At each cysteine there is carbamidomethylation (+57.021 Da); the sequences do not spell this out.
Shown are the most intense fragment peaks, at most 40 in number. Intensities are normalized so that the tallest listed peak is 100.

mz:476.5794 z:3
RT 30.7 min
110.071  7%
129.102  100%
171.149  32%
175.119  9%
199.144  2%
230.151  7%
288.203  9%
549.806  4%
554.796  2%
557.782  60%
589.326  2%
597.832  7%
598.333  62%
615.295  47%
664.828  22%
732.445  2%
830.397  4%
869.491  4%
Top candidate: VVDQRPATEQER (0.90)
Chemical formula: C58H98N20O22
Monoisotopic mass: 1426.7165 Da
Mass error: -0.1 ppm
Intensity explained: 62%
Bonds covered: 5 of 11
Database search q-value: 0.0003
Taxon: Pseudomonas putida
Measured neutral mass: 1426.716 Da
Stretches of unproven order: Q4-R5, P6-E11
Ions assigned:
110.071  7% = ?
129.102  100% = ?
171.149  32% = a2
175.119  9% = y1
199.144  2% = b2
230.151  7% = ?
288.203  9% = ?
549.806  4% = ?
554.796  2% = ?
557.782  60% = y9 2+
589.326  2% = ?
597.832  7% = ?
598.333  62% = b5
615.295  47% = y10 2+
664.828  22% = y11 2+
732.445  2% = ?
830.397  4% = y7
869.491  4% = ?

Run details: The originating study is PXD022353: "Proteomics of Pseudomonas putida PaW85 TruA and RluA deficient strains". Source organism: Pseudomonas putida KT2440. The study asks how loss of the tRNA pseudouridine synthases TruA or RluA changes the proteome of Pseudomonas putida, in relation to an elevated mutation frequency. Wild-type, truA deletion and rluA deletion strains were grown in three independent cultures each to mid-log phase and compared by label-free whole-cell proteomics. Proteolysis: trypsin. Spectra were acquired on LTQ Orbitrap XL.